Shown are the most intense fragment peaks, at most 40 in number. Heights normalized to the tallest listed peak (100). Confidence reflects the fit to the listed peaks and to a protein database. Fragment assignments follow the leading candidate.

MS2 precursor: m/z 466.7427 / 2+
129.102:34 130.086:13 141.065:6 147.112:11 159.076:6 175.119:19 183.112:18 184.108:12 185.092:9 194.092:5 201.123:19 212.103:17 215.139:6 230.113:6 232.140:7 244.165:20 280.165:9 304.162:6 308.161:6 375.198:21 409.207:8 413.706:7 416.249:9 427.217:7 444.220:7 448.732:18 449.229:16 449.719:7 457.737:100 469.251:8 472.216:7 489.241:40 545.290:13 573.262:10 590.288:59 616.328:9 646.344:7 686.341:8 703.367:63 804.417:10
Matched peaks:
175.119	y1
304.162	y2
375.198	y3
489.241	y4
590.288	y5
703.367	y6
804.417	y7
230.113	b2
472.216	y4-NH3
573.262	y5-NH3
686.341	y6-NH3
212.103	b2-H2O
427.217	b4-NH3
457.737	parent-H2O++
215.139	int. TL
Match: QTLTNAER
Confidence: almost certain, 99%
Cleavages seen: 7 of 7; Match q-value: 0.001; Order not fixed by the main ion series: none

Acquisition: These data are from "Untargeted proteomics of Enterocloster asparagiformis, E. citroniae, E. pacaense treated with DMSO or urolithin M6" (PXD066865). Proteolytic enzyme: trypsin. The peptides were measured on Orbitrap Fusion.